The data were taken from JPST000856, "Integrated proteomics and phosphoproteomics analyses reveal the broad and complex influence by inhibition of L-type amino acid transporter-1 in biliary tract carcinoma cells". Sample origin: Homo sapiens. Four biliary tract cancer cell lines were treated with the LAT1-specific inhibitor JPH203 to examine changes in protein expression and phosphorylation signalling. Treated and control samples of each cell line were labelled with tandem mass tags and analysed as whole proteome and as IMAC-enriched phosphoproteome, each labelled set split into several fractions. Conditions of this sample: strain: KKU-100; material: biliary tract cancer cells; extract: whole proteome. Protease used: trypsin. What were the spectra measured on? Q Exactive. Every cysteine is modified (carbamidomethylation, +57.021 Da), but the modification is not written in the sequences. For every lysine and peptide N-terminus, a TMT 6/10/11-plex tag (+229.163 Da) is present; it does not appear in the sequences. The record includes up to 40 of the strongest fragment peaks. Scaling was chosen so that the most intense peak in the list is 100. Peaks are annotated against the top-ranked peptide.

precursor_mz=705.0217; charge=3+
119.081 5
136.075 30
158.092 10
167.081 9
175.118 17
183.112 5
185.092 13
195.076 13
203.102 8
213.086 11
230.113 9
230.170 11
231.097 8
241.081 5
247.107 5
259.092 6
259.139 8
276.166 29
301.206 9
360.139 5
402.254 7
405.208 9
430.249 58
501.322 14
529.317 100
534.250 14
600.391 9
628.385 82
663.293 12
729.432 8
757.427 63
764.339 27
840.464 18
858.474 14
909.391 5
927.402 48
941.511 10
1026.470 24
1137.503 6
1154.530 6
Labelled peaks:
* 529.32 = b3
* 628.39 = b4
* 757.43 = b5
* 430.25 = b2
* 927.40 = y7
* 136.08 = immonium Y
* 276.17 = y2
* 764.34 = y6
* 1026.47 = y8
* 840.46 = b6-18
* 175.12 = y1
* 501.32 = a3
* 858.47 = b6
* 534.25 = y4
* 185.09 = internal TT-18
* 663.29 = y5
* 213.09 = internal ET-18
* 230.17 = whole tag
* 941.51 = b7-18
* 158.09 = y1-17
* 230.11 = internal TQ
* 405.21 = y3
* 600.39 = a4
* 301.21 = b1
* 259.14 = y2-17
* 203.10 = internal TT
* 231.10 = internal ET
* 729.43 = a5
* 402.25 = a2
* 259.09 = internal EE
* 1137.50 = y9-17
* 1154.53 = y9
* 909.39 = y7-18
* 241.08 = internal EE-18
* 360.14 = internal TEE
Hits:
  AEVVETTQVYTEEETR - very high, 99%
Monoisotopic mass: 2112.0425 Da
Precursor error: +0.3 ppm
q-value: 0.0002
Neutral mass: 2112.043 Da
Order not shown by the fragments: none